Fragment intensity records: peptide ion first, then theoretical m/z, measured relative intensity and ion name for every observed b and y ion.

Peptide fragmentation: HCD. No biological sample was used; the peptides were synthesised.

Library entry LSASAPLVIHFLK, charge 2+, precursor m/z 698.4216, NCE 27
147.113 7 y_1
201.123 20 b_2
260.197 5 y_2
272.160 7 b_3
359.193 8 b_4
407.265 8 y_3
430.230 15 b_5
483.810 27 y_8^2
519.329 8 y_9^2
544.324 14 y_4
562.845 8 y_10^2
598.364 18 y_11^2
641.880 14 y_12^2
657.408 11 y_5
756.477 7 y_6
869.561 4 y_7
966.614 100 y_8
989.578 2 b_10
1037.651 13 y_9
1124.683 13 y_10
1136.646 2 b_11
1195.720 9 y_11
1249.730 2 b_12
1282.752 4 y_12

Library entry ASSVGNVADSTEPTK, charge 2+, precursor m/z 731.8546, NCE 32
147.113 7 y_1
159.076 9 b_2
246.108 8 b_3
248.160 4 y_2
345.213 61 y_3
402.198 3 b_5
474.256 7 y_4
516.241 2 b_6
575.304 6 y_5
609.304 2 y_12^2
615.310 9 b_7
662.336 21 y_6
777.362 28 y_7
848.400 100 y_8
947.468 26 y_9
1061.511 22 y_10
1118.532 88 y_11
1217.601 7 y_12
1304.633 5 y_13

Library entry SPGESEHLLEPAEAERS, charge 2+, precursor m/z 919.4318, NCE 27
185.092 4 b_2
242.114 4 b_3
262.151 8 y_2
371.156 10 b_4
462.231 12 y_4
587.231 7 b_6
626.320 9 y_11^2
724.290 21 b_7
734.357 16 y_13^2
759.363 100 y_7
827.389 44 y_15^2
837.374 31 b_8
866.910 12 b_16^2
875.916 18 y_16^2
888.406 41 y_8
950.458 29 b_9
1001.490 56 y_9
1079.500 46 b_10
1114.574 33 y_10
1251.633 26 y_11
1380.675 6 y_12
1467.707 10 y_13

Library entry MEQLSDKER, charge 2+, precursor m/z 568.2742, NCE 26
175.119 17 y_1
261.090 53 b_2
304.162 7 y_2
389.149 73 b_3
432.257 40 y_3
438.233 90 y_7^2
502.233 16 b_4
502.754 57 y_8^2
547.283 19 y_4
589.265 5 b_5
634.315 100 y_5
704.292 11 b_6
747.400 79 y_6
875.458 71 y_7
961.430 10 b_8
1004.501 19 y_8

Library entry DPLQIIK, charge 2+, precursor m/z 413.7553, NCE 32
147.113 100 y_1
213.087 39 b_2
260.197 56 y_2
307.715 3 y_5^2
326.171 17 b_3
356.242 81 y_6^2
373.281 29 y_3
454.230 27 b_4
501.340 49 y_4
567.314 9 b_5
614.424 80 y_5
711.476 10 y_6

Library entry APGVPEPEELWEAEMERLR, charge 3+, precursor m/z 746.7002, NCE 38
169.097 26 b_2
175.119 19 y_1
226.119 69 b_3
288.203 6 y_2
325.187 21 b_4
444.304 8 y_3
452.737 5 y_7^2
610.298 5 y_9^2
666.840 13 y_10^2
704.387 7 y_5
731.361 13 y_11^2
795.883 7 y_12^2
833.430 3 y_6
844.409 100 y_13^2
904.467 10 y_7
908.930 11 y_14^2
957.457 85 y_15^2
1006.991 1 y_16^2
1033.510 6 y_8
1035.502 9 y_17^2
1219.589 7 y_9
1332.673 3 y_10

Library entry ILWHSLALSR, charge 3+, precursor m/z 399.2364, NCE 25
175.119 6 y_1
227.175 17 b_2
262.151 9 y_2
275.660 2 b_4^2
319.176 2 b_5^2
375.235 16 y_3
392.227 100 y_7^2
446.272 33 y_4
485.267 91 y_8^2
541.809 80 y_9^2
559.356 18 y_5
637.346 5 b_5
646.388 81 y_6
783.447 30 y_7
821.467 2 b_7

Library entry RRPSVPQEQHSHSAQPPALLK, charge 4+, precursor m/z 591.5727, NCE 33
147.113 52 y_1
260.197 33 y_2
434.894 10 b_11^3
475.762 15 b_8^2
480.580 12 b_12^3
509.591 23 b_13^3
533.270 33 b_14^3
539.791 19 b_9^2
575.956 100 b_15^3
608.321 33 b_10^2
638.424 48 y_6
640.658 13 b_17^3
651.837 15 b_11^2
664.337 33 b_18^3
702.031 12 b_19^3
720.366 12 b_12^2
799.401 15 b_14^2
837.519 10 y_8
863.430 79 b_15^2
924.551 12 y_9
996.001 8 b_18^2
1052.543 15 b_19^2

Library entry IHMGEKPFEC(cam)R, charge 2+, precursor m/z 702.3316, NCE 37
175.119 39 y_1
251.150 96 b_2
335.150 37 y_2
382.191 29 b_3
577.260 11 y_9^2
645.790 25 y_10^2
708.313 66 y_5
836.408 35 y_6
965.451 6 y_7
1022.472 67 y_8
1153.513 100 y_9

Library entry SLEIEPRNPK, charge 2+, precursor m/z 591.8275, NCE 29
147.113 24 y_1
201.123 57 b_2
244.166 19 y_2
330.166 58 b_3
427.248 14 y_7^2
443.250 7 b_4
491.769 47 y_8^2
548.311 15 y_9^2
611.362 100 y_5
740.405 45 y_6
853.489 49 y_7
939.489 22 b_8
982.532 49 y_8

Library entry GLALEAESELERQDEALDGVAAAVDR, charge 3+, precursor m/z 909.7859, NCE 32
171.113 51 b_2
175.119 36 y_1
242.150 100 b_3
266.148 1 y_5^2
290.146 6 y_2
355.234 12 b_4
389.214 9 y_3
460.251 19 y_4
484.277 10 b_5
531.289 29 y_5
555.314 8 b_6
602.326 64 y_6
651.320 2 y_13^2
684.356 5 b_7
701.394 12 y_7
715.350 3 y_14^2
758.416 88 y_8
771.388 10 b_8
793.400 23 y_15^2
835.897 5 b_15^2
857.921 13 y_16^2
871.416 3 b_16^2
873.442 69 y_9
900.431 6 b_9
914.463 19 y_17^2
978.985 14 y_18^2
986.527 26 y_10
1013.515 6 b_10
1013.982 6 b_19^2
1022.501 46 y_19^2
1057.564 20 y_11
1087.022 43 y_20^2
1122.541 77 y_21^2
1142.558 2 b_11
1170.072 1 b_23^2
1186.606 13 y_12
1187.062 67 y_22^2
1243.604 22 y_23^2
1279.122 12 y_24^2
1298.659 5 b_12
1301.633 6 y_13
1426.717 2 b_13
1429.692 4 y_14
1541.744 3 b_14
1670.787 2 b_15
1741.824 2 b_16